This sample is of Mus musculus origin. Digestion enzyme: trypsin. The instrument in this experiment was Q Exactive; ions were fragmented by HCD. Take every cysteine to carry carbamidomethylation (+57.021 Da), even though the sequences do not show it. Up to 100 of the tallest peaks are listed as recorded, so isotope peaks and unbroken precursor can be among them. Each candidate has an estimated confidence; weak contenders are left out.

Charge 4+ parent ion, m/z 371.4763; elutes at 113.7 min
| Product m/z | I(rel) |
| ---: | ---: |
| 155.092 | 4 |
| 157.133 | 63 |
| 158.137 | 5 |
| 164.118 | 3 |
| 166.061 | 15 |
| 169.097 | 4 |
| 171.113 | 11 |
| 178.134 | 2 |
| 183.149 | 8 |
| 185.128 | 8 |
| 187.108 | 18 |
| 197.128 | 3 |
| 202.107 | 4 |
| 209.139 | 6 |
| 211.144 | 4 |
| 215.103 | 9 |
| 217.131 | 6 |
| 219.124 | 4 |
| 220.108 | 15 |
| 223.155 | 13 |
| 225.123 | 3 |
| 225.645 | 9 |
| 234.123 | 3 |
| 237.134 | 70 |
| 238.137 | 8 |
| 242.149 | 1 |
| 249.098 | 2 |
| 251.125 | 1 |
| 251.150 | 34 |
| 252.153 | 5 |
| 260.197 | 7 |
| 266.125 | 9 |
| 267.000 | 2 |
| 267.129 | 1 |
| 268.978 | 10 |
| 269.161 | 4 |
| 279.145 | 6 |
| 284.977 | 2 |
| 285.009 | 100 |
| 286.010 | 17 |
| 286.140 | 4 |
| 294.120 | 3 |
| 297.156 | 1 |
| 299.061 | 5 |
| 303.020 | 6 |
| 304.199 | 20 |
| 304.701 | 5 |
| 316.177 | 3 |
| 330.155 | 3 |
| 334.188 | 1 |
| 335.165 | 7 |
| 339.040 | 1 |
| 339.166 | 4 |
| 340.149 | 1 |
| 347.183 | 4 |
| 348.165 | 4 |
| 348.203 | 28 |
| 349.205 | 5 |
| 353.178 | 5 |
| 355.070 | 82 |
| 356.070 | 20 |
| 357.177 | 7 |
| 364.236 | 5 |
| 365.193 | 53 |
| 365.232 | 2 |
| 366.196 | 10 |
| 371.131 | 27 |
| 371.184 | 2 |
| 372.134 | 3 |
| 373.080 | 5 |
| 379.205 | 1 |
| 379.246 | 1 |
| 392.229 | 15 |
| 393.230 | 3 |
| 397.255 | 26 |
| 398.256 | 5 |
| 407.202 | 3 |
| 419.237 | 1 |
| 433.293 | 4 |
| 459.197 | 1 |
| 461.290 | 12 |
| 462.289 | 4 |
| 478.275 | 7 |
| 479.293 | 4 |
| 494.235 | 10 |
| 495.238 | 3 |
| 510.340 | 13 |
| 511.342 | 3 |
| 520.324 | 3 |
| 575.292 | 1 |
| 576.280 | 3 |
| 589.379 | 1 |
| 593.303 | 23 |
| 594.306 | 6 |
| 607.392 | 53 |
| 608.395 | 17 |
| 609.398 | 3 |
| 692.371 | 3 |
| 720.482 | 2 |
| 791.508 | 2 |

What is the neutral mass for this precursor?
Evaluating 4 × (m/z − 1.00728) gives 1481.876 Da.

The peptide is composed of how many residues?
Its length is 13 residues.

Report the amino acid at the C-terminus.
Residue: lysine (K).

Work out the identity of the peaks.
209.139: a(2) | 219.124: b(2)-H2O | 237.134: b(2) | 238.137: b(2) iso1 | 260.197: y(2) | 286.140: DVA internal | 297.156: b(5)++ | 304.199: y(5)++ | 304.701: y(5)++ iso1 | 347.183: b(3)-H2O | 348.165: b(3)-NH3 | 348.203: PLH internal | 349.205: PLH internal iso1 | 357.177: QLD internal | 364.236: LHL internal | 365.193: b(3) | 366.196: b(3) iso1 | 379.246: y(3)-H2O | 397.255: y(3) | 398.256: y(3) iso1 | 478.275: b(4) | 494.235: HQLD internal | 495.238: HQLD internal iso1 | 510.340: y(4) | 511.342: y(4) iso1 | 575.292: b(5)-H2O | 576.280: b(5)-NH3 | 593.303: b(5) | 594.306: b(5) iso1 | 607.392: y(5) | 608.395: y(5) iso1 | 609.398: y(5) iso2 | 692.371: b(6) | 720.482: y(6) | 791.508: y(7)

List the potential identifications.
1. VHQLDVAIPLHLK - 0.99

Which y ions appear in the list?
y2, y3, y4, y5, y6 and y7.

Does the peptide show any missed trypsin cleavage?
Missed sites: 0.

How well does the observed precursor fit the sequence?
Calc. m/z 371.4752, error +2.9 ppm.

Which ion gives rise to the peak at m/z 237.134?
You are looking at b(2) at m/z 237.134, which corresponds to the first 2 residues (VH), charge 1+.